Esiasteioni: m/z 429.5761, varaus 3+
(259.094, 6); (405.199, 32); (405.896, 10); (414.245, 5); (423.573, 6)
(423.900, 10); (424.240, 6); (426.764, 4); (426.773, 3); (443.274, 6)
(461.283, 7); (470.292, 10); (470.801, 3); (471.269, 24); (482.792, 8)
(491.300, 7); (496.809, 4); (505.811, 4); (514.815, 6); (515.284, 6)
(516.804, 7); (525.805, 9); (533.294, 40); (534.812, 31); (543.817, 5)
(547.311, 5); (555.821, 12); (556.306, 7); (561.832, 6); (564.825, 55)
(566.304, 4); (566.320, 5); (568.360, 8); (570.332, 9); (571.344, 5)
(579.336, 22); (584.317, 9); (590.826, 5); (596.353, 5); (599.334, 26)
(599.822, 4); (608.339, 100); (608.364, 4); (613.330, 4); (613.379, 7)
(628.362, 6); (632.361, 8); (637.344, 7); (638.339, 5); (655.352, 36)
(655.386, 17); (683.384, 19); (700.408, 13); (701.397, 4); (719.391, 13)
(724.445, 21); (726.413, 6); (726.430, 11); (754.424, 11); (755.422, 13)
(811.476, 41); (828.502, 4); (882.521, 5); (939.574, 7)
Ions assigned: [(259.09, "y2-H2O+"), (405.20, "y3+"), (405.90, "y11+++"), (414.25, "b4+"), (423.57, "precursor-H2O+++"), (423.90, "precursor-NH3+++"), (443.27, "a5+"), (471.27, "b5+"), (496.81, "b10-H2O++"), (505.81, "b10++"), (515.28, "y9++"), (533.29, "y4+"), (555.82, "y10-H2O++"), (556.31, "y10-NH3++"), (564.83, "y10++"), (570.33, "b11++"), (599.33, "y11-H2O++"), (599.82, "y11-NH3++"), (608.34, "y11++"), (632.36, "y5+"), (637.34, "b7-H2O+"), (655.35, "b7+"), (719.39, "y6+"), (726.43, "a8+"), (754.42, "b8+"), (882.52, "b9+")]
Sequences that fit:
1. ASVRGPSVKKEE, 0.99
Precursor mass error: +5.8 ppm
Intensity explained: 56%
Backbone bonds with an ion: 11 of 11
Protein match: B-cell receptor-associated protein 31 (Bcap31, Q61335)
Residues: 234-245
Stretches of unproven order: none

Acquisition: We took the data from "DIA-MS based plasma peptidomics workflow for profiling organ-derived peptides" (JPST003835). Origin (species): Mus musculus. Conditions of this sample: material: liver; extract: endogenous peptide extract. Protease treatment was omitted before the peptides were measured. Instrument used: timsTOF HT.